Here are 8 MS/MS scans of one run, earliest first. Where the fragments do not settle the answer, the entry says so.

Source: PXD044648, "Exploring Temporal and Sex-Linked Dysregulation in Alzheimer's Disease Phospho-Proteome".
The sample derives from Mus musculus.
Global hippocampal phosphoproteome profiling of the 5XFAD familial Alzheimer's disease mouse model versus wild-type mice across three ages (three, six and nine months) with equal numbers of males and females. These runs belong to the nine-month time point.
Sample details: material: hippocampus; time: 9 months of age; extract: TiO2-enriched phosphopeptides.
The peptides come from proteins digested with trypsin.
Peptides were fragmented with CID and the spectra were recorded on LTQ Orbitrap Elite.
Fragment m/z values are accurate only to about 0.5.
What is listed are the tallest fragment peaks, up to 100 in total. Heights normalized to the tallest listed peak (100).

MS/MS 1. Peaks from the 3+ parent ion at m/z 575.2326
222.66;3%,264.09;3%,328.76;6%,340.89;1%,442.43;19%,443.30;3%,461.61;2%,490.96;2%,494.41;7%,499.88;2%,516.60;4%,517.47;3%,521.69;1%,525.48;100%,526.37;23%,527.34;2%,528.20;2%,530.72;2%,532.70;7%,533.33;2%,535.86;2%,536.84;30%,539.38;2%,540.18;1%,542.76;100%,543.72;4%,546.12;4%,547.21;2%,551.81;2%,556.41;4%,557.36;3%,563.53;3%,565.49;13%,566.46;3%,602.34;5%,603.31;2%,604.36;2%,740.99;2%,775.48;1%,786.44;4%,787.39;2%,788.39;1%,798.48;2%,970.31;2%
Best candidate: AGDGSEHC(cam)SS(ph)PDLRR (prob. 0.75); AGDGSEHC(cam)S(ph)SPDLRR (prob. 0.20)
Protein match: Janus kinase and microtubule interacting protein 2 (Jakmip2, D3YXK0)
Annotated peaks (top candidate): 222.66: y3(2+) | 328.76: y5(2+) | 535.86: y8(2+) | 740.99: y12(2+) | 494.41: y12(3+) | 798.48: y13(2+) | 532.70: y13(3+) | 442.43: b9-H2O(2+) | 970.31: b10-H3PO4 | 525.48: b10-H2O(2+) | 542.76: parent-H3PO4(3+)

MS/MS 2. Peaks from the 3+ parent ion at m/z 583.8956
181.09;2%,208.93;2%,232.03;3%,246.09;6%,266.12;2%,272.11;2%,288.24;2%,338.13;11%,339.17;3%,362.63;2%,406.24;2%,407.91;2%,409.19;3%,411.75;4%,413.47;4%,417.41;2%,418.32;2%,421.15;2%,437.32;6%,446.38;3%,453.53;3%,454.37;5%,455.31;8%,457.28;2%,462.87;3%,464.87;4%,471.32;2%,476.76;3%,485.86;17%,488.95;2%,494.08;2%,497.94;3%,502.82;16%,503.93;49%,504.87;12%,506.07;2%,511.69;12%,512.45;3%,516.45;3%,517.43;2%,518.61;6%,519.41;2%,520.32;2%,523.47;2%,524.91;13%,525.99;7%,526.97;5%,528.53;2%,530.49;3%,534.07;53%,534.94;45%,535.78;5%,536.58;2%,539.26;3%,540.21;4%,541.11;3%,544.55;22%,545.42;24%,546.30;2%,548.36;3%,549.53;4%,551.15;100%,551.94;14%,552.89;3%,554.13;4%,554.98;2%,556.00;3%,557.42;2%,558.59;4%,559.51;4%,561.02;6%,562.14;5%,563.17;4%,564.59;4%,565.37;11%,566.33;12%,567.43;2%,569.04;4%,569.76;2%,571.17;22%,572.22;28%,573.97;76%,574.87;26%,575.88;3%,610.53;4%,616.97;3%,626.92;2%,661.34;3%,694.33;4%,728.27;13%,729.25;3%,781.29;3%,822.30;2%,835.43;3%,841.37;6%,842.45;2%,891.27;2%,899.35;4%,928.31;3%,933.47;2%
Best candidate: RS(ph)PSADQSLDDS(ph)PSK (prob. 0.60); RSPS(ph)ADQSLDDS(ph)PSK (prob. 0.35)
Protein match: Potassium voltage-gated channel subfamily KQT member 2 (Kcnq2, Q9Z351)
Annotated peaks (top candidate): 728.27: y6 | 841.37: y7 | 928.31: y8 | 694.33: b6 | 822.30: b7 | 455.31: b8(2+) | 511.69: b9(2+) | 406.24: b8-H3PO4(2+) | 462.87: b9-H3PO4(2+) | 502.82: b9-H2O(2+) | 661.34: b12-H3PO4(2+) | 551.15: parent-H3PO4(3+) | 729.25: y6 iso1 | 842.45: y7 iso1

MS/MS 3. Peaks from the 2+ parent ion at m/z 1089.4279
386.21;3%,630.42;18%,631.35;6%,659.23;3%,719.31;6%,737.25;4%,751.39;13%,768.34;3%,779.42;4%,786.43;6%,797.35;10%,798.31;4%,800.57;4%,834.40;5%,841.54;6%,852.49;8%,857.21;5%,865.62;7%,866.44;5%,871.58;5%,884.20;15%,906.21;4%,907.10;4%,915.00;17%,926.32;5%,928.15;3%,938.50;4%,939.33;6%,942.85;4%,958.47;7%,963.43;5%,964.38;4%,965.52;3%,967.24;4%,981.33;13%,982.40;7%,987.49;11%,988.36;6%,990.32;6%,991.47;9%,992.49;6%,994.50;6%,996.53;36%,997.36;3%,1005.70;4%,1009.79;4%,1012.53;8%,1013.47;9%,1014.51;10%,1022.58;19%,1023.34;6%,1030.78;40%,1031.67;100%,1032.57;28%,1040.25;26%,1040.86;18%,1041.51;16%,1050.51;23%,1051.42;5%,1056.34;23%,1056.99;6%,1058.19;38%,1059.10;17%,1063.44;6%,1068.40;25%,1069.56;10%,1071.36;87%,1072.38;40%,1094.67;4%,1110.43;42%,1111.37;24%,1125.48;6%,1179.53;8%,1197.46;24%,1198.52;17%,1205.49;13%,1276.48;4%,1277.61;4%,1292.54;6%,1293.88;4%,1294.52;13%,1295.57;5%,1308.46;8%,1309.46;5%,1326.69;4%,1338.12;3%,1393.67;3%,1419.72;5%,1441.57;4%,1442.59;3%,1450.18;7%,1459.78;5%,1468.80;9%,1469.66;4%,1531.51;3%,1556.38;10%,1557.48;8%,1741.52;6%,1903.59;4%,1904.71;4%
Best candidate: SVYSGQDDESPESS(ph)PEEQK (prob. 0.98)
Explained intensity: 38%
Bond coverage: 11 of 18
Protein match: Ankyrin-2 (Ank2, Q8C8R3)
Annotated peaks: 630.42: y5 | 797.35: y6 | 884.20: y7 | 1013.47: y8 | 1110.43: y9 | 1197.46: y10 | 1441.57: y12 | 1556.38: y13 | 915.00: y16(2+) | 996.53: y17(2+) | 737.25: b7 | 981.33: b9 | 1068.40: b10 | 1294.52: b12 | 1903.59: b17 | 386.21: y3-H2O | 786.43: y7-H3PO4 | 1012.53: y9-H3PO4 | 1179.53: y10-H2O | 1308.46: y11-H2O | 987.49: y17-H2O(2+) | 719.31: b7-H2O | 834.40: b8-H2O | 963.43: b9-H2O | 1050.51: b10-H2O | 1276.48: b12-H2O | 1531.51: b14-NH3 | 1040.86: parent-H3PO4(2+) | 631.35: y5 iso1 | 798.31: y6 iso1 | 982.40: b9 iso1 | 1069.56: b10 iso1 | 1111.37: y9 iso1 | 1198.52: y10 iso1 | 1295.57: b12 iso1 | 1442.59: y12 iso1 | 1557.48: y13 iso1 | 1904.71: b17 iso1

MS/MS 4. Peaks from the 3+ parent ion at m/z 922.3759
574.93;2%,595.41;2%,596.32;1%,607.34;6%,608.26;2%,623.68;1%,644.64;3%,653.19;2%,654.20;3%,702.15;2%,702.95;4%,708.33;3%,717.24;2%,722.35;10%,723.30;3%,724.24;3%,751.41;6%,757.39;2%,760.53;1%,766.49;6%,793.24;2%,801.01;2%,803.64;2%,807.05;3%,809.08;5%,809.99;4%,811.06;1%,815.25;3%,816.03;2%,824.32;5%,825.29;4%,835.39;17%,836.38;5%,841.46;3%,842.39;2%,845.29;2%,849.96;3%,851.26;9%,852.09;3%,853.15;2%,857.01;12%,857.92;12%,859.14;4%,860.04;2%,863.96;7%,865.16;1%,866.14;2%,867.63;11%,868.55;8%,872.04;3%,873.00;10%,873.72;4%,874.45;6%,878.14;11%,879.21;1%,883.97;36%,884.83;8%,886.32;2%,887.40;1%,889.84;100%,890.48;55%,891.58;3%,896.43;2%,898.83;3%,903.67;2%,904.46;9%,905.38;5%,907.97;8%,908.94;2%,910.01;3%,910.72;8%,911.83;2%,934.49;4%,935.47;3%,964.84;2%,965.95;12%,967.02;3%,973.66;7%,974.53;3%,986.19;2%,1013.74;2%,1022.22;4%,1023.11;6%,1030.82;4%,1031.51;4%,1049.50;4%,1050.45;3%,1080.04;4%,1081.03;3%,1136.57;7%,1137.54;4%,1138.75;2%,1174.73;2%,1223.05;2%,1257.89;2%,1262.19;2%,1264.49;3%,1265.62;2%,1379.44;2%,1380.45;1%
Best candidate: LEHSKES(ph)QES(ph)ADQSDVIDSQASSK (prob. 0.70); LEHS(ph)KESQES(ph)ADQSDVIDSQASSK (prob. 0.25)
Protein match: Osteopontin (Spp1, P10923)
Annotated peaks (top candidate): 607.34: y6 | 722.35: y7 | 835.39: y8 | 934.49: y9 | 1049.50: y10 | 1136.57: y11 | 1264.49: y12 | 965.95: b16(2+) | 766.49: b13-H3PO4(2+) | 867.63: b15-H3PO4(2+) | 973.66: b17-H3PO4(2+) | 889.84: parent-H3PO4(3+) | 608.26: y6 iso1 | 723.30: y7 iso1 | 836.38: y8 iso1 | 935.47: y9 iso1 | 1137.54: y11 iso1 | 1265.62: y12 iso1

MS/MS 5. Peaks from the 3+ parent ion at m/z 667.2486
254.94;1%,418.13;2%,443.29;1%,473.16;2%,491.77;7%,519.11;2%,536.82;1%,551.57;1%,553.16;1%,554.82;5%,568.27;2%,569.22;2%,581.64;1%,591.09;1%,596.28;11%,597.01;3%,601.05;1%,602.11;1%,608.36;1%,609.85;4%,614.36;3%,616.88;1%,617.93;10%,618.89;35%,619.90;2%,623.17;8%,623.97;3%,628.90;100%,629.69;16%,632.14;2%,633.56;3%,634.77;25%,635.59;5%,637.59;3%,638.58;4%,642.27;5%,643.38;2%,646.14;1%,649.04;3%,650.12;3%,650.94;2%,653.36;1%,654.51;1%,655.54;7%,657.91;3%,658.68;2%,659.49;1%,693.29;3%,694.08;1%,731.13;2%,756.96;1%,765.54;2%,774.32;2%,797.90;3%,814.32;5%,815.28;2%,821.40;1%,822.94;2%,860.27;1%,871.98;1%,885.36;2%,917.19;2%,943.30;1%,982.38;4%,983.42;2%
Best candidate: QEDS(ph)QGS(ph)GEDEDFIRK (prob. 0.90)
Explained intensity: 16%
Bond coverage: 3 of 15
Protein match: Protein piccolo (Pclo, Q9QYX7)
Annotated peaks: 554.82: y9(2+) | 638.58: y10(2+) | 814.32: y13(2+) | 617.93: y11-H3PO4(2+) | 650.12: b5-H2O | 634.77: parent-H3PO4(3+) | 650.94: b5-H2O iso1

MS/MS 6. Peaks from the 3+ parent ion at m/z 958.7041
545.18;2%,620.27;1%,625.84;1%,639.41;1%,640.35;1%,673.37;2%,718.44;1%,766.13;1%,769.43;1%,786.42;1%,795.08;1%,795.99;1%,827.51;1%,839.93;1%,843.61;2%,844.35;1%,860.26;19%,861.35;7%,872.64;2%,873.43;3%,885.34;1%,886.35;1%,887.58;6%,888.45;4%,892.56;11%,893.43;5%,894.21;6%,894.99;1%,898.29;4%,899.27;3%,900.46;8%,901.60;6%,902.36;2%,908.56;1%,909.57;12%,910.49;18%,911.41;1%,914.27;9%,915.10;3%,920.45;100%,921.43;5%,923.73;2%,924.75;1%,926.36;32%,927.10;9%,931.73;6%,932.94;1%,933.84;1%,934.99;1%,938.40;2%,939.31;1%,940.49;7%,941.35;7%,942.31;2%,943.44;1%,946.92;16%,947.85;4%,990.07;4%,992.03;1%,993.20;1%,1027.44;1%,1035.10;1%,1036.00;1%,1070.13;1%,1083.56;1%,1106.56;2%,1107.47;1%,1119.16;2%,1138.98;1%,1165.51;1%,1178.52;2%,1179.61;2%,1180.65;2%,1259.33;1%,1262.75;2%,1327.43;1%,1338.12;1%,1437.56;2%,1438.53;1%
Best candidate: EESYES(ph)SGEHES(ph)LTM(ox)ESLKPDEGK (prob. 0.35); EES(ph)YESSGEHES(ph)LTM(ox)ESLKPDEGK (prob. 0.20); EESYESS(ph)GEHES(ph)LTM(ox)ESLKPDEGK (prob. 0.10); EESYES(ph)SGEHESLT(ph)M(ox)ESLKPDEGK (prob. 0.05); another sequence or form (prob. 0.30)
Annotated peaks (top candidate): 545.18: y5 | 873.43: y8 | 892.56: b7 | 914.27: y16-H3PO4(2+) | 926.36: parent-H3PO4(3+) | 893.43: b7 iso1

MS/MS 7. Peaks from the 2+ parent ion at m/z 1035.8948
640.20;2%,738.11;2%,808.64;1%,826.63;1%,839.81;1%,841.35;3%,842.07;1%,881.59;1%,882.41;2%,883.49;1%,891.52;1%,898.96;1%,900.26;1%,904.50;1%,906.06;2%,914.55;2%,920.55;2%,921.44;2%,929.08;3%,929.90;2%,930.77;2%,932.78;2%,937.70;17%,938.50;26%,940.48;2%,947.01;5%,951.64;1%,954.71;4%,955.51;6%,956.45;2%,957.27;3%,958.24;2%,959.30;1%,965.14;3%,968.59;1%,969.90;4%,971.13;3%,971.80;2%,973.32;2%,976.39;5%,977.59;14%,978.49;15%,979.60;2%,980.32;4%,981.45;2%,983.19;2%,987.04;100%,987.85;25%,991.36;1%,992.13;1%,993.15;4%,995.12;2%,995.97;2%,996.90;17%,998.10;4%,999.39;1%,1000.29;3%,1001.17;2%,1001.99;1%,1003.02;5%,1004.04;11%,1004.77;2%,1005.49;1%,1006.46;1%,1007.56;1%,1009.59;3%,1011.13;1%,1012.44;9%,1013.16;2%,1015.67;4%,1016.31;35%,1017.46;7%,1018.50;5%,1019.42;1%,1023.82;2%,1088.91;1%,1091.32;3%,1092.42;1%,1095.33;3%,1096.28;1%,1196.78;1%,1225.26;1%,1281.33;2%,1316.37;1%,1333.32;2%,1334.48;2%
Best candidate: LPM(ox)GSQC(cam)SVDLES(ph)AS(ph)GEK (prob. 0.90)
Explained intensity: 27%
Bond coverage: 2 of 17
Protein match: Tenascin (Tnc, Q80YX1)
Annotated peaks: 980.32: y8 | 1095.33: y9 | 976.39: b9 | 1091.32: b10 | 987.04: parent-H3PO4(2+) | 981.45: y8 iso1 | 1092.42: b10 iso1 | 1096.28: y9 iso1

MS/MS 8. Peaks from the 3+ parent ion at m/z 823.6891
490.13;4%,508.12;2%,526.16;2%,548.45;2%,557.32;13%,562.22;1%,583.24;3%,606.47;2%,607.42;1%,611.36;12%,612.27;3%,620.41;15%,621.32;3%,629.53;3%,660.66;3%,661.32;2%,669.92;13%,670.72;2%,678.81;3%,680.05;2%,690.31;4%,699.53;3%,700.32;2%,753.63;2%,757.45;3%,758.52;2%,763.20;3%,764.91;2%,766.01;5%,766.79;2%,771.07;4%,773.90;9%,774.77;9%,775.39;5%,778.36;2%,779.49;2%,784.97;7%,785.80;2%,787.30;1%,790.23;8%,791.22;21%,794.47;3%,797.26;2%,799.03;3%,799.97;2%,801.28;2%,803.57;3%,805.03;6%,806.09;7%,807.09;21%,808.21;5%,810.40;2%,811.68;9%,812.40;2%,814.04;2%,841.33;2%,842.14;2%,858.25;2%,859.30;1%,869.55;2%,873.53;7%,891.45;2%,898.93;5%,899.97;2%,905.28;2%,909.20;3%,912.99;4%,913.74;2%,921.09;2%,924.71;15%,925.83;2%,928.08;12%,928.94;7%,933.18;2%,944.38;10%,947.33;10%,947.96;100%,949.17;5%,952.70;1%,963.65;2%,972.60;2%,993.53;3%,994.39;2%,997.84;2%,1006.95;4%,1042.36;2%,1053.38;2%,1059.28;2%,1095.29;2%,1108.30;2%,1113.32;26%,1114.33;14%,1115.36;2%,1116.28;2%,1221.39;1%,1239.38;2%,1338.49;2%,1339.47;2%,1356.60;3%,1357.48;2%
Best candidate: ETRTSSES(ph)IVSVPASSTSGS(ph)PSR (prob. 0.40); ETRTSS(ph)ESIVSVPASSTSGS(ph)PSR (prob. 0.20); ETRTS(ph)SESIVSVPASSTSGS(ph)PSR (prob. 0.10); ETRTSSESIVS(ph)VPASSTSGS(ph)PSR (prob. 0.05); another sequence or form (prob. 0.25)
Annotated peaks (top candidate): 526.16: y4 | 583.24: y5 | 771.07: y7 | 1113.32: y11 | 557.32: y11(2+) | 947.96: y18(2+) | 1356.60: b12 | 944.38: b18(2+) | 898.93: y18-H3PO4(2+) | 620.41: b11-H2O(2+) | 757.45: b15-H3PO4(2+) | 1006.95: b20-H3PO4(2+) | 669.92: b12-H2O(2+) or y6 | 1114.33: y11 iso1 | 1357.48: b12 iso1